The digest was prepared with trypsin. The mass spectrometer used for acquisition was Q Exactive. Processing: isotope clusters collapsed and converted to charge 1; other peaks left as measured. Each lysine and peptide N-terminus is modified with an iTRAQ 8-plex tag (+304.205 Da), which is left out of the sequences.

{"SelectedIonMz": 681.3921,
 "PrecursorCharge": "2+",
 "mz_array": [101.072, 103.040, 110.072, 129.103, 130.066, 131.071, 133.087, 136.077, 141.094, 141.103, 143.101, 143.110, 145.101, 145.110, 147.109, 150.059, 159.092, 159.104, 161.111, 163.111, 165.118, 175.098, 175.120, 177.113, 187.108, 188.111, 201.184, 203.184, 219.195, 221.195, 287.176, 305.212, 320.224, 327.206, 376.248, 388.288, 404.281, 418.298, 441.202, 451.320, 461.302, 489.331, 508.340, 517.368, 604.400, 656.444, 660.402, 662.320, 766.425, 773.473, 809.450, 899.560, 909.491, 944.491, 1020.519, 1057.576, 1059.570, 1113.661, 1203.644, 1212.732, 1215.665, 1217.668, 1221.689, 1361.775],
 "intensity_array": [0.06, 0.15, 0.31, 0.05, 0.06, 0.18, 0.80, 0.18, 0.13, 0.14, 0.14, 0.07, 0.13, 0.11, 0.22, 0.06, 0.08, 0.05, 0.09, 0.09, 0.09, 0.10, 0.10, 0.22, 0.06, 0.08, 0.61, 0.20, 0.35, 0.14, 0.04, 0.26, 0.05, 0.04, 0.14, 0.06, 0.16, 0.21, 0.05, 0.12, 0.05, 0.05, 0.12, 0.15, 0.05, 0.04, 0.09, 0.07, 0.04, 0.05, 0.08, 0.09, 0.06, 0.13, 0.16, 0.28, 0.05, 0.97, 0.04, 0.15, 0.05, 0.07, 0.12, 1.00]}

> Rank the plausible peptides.
LVRPEVDVM, 95%

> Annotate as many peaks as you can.
150.059 = y1 | 305.212 = tag ion | 418.298 = b1 | 517.368 = b2 | 656.444 = b3-NH3 | 899.560 = b5 | 944.491 = y8 | 1113.661 = b7 | 1212.732 = b8 | 1361.775 = parent

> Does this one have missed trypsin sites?
It has none.